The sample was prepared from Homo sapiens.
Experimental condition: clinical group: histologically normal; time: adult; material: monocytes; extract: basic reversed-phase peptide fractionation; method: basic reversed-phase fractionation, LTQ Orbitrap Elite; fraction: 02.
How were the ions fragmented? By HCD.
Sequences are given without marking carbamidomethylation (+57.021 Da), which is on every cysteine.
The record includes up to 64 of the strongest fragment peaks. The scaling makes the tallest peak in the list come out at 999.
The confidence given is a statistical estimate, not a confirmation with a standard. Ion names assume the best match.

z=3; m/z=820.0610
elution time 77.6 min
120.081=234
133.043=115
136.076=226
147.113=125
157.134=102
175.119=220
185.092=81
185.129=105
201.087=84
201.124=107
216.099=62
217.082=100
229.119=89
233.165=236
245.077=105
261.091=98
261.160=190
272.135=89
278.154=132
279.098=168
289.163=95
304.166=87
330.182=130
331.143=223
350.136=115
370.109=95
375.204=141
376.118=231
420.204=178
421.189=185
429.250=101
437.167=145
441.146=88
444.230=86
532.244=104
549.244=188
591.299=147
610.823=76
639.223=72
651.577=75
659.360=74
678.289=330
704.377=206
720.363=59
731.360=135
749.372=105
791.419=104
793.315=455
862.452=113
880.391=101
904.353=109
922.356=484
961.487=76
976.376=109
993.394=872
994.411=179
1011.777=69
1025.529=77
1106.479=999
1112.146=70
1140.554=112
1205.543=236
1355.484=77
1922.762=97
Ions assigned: y1 (175.119); y2 (289.163); y3 (420.204); y4 (549.244); y5 (678.289); y6 (793.315); y7 (922.356); y8 (993.394); y9 (1106.479); y10 (1205.543); b2 (261.160); b3 (421.189); b5 (591.299); b6 (704.377); b7 (791.419); b8 (862.452); b9 (1025.529); b10 (1140.554); y2-NH3 (272.135); y7-H2O (904.353); y8-NH3 (976.376); a2 (233.165); internal AL-CO (157.134); internal AL (185.129); internal AE (201.087); internal LS (201.124); internal ED-CO (217.082); internal DL (229.119); internal ED (245.077); internal EM (261.091); internal YD (279.098); internal CVA (331.143); internal AYD (350.136); internal SAYD (437.167); internal CVAL (444.230); imm. F (120.081); imm. C(cam) (133.043); imm. Y (136.076)
Proposed sequence: IFCVALSAYDLVLAEDEEMNR
Estimated probability: 99%
Could also be: none in contention
Modifications: only the fixed ones | Elemental formula: C107H168N26O36S2 | Theoretical neutral mass: 2457.1556 Da | Precursor error: +2.3 ppm | Share of listed intensity explained: 75% | Bonds covered: 18 of 20 | From protein: Guanine nucleotide-binding protein G(i) subunit alpha-2 (GNAI2, P04899) | Position in protein: 223-243 | Organism: Homo sapiens | Order not fixed by the main ion series: I1-F2, V4-A5